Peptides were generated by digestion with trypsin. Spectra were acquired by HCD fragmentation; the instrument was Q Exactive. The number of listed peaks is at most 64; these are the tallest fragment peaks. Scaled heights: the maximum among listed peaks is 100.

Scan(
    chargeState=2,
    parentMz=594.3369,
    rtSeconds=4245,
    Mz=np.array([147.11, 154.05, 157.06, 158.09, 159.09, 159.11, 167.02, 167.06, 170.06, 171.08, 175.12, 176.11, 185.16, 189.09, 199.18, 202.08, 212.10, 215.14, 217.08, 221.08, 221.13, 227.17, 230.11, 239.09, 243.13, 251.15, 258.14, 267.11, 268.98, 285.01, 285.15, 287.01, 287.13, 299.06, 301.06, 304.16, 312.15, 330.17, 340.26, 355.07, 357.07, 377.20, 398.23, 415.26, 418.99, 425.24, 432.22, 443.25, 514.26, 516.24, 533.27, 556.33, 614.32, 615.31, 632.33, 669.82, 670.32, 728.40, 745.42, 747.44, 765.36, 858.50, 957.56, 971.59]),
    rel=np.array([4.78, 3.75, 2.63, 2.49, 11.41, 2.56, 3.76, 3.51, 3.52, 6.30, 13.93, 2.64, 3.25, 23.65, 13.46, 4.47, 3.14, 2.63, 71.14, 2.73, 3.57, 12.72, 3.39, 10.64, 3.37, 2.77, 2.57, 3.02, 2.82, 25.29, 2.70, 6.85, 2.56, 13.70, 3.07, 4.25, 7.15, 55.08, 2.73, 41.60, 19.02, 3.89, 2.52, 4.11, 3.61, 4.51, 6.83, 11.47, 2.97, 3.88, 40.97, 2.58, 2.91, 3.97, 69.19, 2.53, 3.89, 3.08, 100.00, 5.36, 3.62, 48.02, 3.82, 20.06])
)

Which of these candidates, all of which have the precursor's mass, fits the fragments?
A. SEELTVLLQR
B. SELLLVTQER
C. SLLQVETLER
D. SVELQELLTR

SELLLVTQER, option B.

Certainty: 0.99
Peaks accounted for:
y(1)-NH3+	158.09
y(1)+	175.12
a(2)+	189.09
internal-LL-CO	199.18
internal-TQ-H2O	212.10
internal-EL-CO	215.14
b(2)+	217.08
internal-LL	227.17
internal-TQ	230.11
internal-EL	243.13
y(2)-NH3+	287.13
y(2)+	304.16
b(3)-H2O+	312.15
b(3)+	330.17
internal-LLL	340.26
a(4)+	415.26
b(4)-H2O+	425.24
y(3)+	432.22
b(4)+	443.25
y(4)-NH3+	516.24
y(4)+	533.27
b(5)+	556.33
y(5)-H2O+	614.32
y(5)-NH3+	615.31
y(5)+	632.33
y(6)+	745.42
y(7)+	858.50
y(8)+	971.59